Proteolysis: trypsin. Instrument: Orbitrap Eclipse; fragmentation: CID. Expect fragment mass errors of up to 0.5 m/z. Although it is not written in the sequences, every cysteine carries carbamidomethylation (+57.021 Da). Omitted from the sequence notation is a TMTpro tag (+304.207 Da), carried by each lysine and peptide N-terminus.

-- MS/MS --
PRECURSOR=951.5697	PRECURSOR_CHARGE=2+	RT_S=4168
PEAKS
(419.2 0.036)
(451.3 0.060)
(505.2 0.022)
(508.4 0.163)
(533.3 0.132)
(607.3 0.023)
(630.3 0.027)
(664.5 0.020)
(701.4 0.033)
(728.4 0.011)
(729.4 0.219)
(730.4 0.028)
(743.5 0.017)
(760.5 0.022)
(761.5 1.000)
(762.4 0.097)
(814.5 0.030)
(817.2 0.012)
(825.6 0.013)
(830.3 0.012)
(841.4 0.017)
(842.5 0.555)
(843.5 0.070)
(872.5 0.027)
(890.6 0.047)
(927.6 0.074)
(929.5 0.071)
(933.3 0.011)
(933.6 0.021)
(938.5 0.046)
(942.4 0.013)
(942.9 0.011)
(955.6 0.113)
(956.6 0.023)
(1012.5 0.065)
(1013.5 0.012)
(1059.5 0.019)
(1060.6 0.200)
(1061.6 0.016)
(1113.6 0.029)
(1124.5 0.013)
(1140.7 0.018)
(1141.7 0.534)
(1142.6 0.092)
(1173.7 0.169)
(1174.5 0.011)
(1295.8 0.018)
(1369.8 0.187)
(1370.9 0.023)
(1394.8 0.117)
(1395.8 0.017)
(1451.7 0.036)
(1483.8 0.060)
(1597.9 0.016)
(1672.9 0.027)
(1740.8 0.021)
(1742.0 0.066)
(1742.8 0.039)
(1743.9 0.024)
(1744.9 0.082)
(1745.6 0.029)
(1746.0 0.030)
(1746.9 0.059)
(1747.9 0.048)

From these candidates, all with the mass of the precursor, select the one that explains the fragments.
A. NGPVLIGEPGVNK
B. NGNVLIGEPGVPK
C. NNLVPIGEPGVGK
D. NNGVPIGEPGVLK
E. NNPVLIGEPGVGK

Select E (NNPVLIGEPGVGK). Ion matches (b and y): 6 for A, 5 for B, 18 for C, 9 for D and 21 for E.

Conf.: high
Peak labels:
- b1, 419.2
- y1, 451.3
- a2, 505.2
- y2, 508.4
- b2, 533.3
- y3, 607.3
- b3, 630.3
- y4, 664.5
- a4, 701.4
- b4, 729.4
- b4 isotope, 730.4
- y5-H2O, 743.5
- y5, 761.5
- y5 isotope, 762.4
- a5, 814.5
- b5, 842.5
- b5 isotope, 843.5
- y6-H2O, 872.5
- y6, 890.6
- a6, 927.6
- y7-H2O, 929.5
- b6-NH3, 938.5
- b6, 955.6
- b6 isotope, 956.6
- b7, 1012.5
- b7 isotope, 1013.5
- y8, 1060.6
- y8 isotope, 1061.6
- a8, 1113.6
- b8, 1141.7
- b8 isotope, 1142.6
- y9, 1173.7
- b10, 1295.8
- y11, 1369.8
- y11 isotope, 1370.9
- b11, 1394.8
- b11 isotope, 1395.8
- b12, 1451.7
- y12, 1483.8